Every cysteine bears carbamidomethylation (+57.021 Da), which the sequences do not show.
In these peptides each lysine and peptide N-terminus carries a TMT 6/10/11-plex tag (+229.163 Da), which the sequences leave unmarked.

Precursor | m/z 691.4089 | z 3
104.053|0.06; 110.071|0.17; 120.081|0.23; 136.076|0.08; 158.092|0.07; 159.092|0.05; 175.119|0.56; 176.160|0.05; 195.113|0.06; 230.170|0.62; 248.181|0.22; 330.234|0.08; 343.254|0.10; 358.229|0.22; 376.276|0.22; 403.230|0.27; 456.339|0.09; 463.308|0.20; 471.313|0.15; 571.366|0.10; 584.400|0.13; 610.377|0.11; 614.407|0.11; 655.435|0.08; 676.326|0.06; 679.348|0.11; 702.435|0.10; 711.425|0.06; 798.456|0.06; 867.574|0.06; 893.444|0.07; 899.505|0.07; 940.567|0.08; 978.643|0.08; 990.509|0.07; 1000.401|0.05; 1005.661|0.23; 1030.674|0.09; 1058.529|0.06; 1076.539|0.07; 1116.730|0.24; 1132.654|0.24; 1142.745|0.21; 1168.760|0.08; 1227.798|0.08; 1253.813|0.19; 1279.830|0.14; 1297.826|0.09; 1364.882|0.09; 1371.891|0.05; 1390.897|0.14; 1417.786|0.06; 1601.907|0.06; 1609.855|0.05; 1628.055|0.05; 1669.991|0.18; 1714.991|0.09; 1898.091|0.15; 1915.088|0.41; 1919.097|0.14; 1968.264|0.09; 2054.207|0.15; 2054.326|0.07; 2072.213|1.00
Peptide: QLLAGLDKVASDLDR
Match confidence: near certain, 99%
Formula: C85[13C]8H160N22[15N]2O28
Calculated mass: 2071.2043 Da
Error: +0.3 ppm
Matched intensity: 45%
Cleavages seen: 9 of 14
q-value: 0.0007
From protein: Periplakin (PPL, O60437)
Organism: Homo sapiens
Order taken from the database: G5-D7, A10-D12, L13-D14
Fragment ions:
104.053|0.06 <n/a>; 110.071|0.17 <n/a>; 120.081|0.23 <n/a>; 136.076|0.08 <n/a>; 158.092|0.07 <y1-17>; 159.092|0.05 <n/a>; 175.119|0.56 <y1>; 176.160|0.05 <n/a>; 195.113|0.06 <n/a>; 230.170|0.62 <whole tag>; 248.181|0.22 <n/a>; 330.234|0.08 <a1>; 343.254|0.10 <n/a>; 358.229|0.22 <b1>; 376.276|0.22 <n/a>; 403.230|0.27 <y3>; 456.339|0.09 <n/a>; 463.308|0.20 <n/a>; 471.313|0.15 <b2>; 571.366|0.10 <n/a>; 584.400|0.13 <b3>; 610.377|0.11 <n/a>; 614.407|0.11 <n/a>; 655.435|0.08 <b4>; 676.326|0.06 <y6>; 679.348|0.11 <n/a>; 702.435|0.10 <n/a>; 711.425|0.06 <n/a>; 798.456|0.06 <n/a>; 867.574|0.06 <n/a>; 893.444|0.07 <n/a>; 899.505|0.07 <n/a>; 940.567|0.08 <b7>; 978.643|0.08 <n/a>; 990.509|0.07 <n/a>; 1000.401|0.05 <n/a>; 1005.661|0.23 <n/a>; 1030.674|0.09 <n/a>; 1058.529|0.06 <n/a>; 1076.539|0.07 <n/a>; 1116.730|0.24 <n/a>; 1132.654|0.24 <y8>; 1142.745|0.21 <n/a>; 1168.760|0.08 <n/a>; 1227.798|0.08 <n/a>; 1253.813|0.19 <n/a>; 1279.830|0.14 <n/a>; 1297.826|0.09 <b8>; 1364.882|0.09 <n/a>; 1371.891|0.05 <n/a>; 1390.897|0.14 <n/a>; 1417.786|0.06 <y11>; 1601.907|0.06 <y13>; 1609.855|0.05 <n/a>; 1628.055|0.05 <n/a>; 1669.991|0.18 <b12>; 1714.991|0.09 <y14>; 1898.091|0.15 <b14>; 1915.088|0.41 <n/a>; 1919.097|0.14 <n/a>; 1968.264|0.09 <n/a>; 2054.207|0.15 <n/a>; 2054.326|0.07 <n/a>; 2072.213|1.00 <prec>

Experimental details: Material from Homo sapiens was analysed. Recorded for this sample: material: esophageal biopsy; multiplexed: Barrett's esophagus, paired adjacent normal and non-Barrett's control biopsies. For digestion, trypsin was used. The peptides were measured on Q Exactive HF-X. Note that fragments of known charge are reported as if singly charged.